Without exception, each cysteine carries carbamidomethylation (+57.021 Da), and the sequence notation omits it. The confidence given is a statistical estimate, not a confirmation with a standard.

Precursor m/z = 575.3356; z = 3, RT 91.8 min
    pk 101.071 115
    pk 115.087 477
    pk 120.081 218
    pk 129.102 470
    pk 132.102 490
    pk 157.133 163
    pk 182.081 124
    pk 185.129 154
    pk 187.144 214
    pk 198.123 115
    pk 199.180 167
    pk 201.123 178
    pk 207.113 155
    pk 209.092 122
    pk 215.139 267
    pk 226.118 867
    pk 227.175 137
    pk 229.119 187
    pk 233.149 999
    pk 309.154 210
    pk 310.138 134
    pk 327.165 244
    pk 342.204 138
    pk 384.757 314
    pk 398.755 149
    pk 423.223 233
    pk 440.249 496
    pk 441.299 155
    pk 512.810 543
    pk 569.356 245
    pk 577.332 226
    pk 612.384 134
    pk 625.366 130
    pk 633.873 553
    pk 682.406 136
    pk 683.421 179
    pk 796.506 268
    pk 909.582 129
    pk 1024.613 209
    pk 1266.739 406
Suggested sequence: KQNKIAILDIEPQTL (confidence 99%)
Mods: none | Elemental formula: C77H134N20O24 | Mass error: -1.7 ppm | Matched intensity: 76% | Bonds covered: 10 of 14 | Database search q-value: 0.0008 | From protein: 55 kDa erythrocyte membrane protein (MPP1, Q00013) | Taxon: Homo sapiens | Neutral mass: 1722.985 Da | Peptide ends: one end was not made by the enzyme | Residues the ladder does not order: K1-I5
Interpreted peaks:
- y1+, 132.102
- y2+, 233.149
- b5+, 612.384
- b6+, 683.421
- b7+, 796.506
- b7++, 398.755
- b8+, 909.582
- b9+, 1024.613
- b9++, 512.810
- b10++, 569.356
- b11+, 1266.739
- b11++, 633.873
- b12++, 682.406
- y2-H2O+, 215.139
- y4-H2O+, 440.249
- b2-H2O++, 120.081
- b11-NH3++, 625.366
- internal-IA-CO, 157.133
- internal-IA, 185.129
- internal-PQ-CO, 198.123
- internal-IL-CO, 199.180
- internal-LD-CO, 201.123
- internal-PQ, 226.118
- internal-IL, 227.175
- internal-LD, 229.119
- internal-PQT-H2O, 309.154
- internal-PQT, 327.165
- internal-ILD, 342.204
- imm Q, 101.071

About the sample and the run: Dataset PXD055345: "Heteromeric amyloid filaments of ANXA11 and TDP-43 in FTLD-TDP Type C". Source species: Homo sapiens. Sample conditions: material: prefrontal cortex, sarkosyl-insoluble filament extract; clinical group: FTLD-TDP type C; extract: sarkosyl-insoluble, chymotrypsin digest; fraction: 4. Protease for the digest: chymotrypsin. MS2 spectra: HCD, acquired on Q Exactive Plus.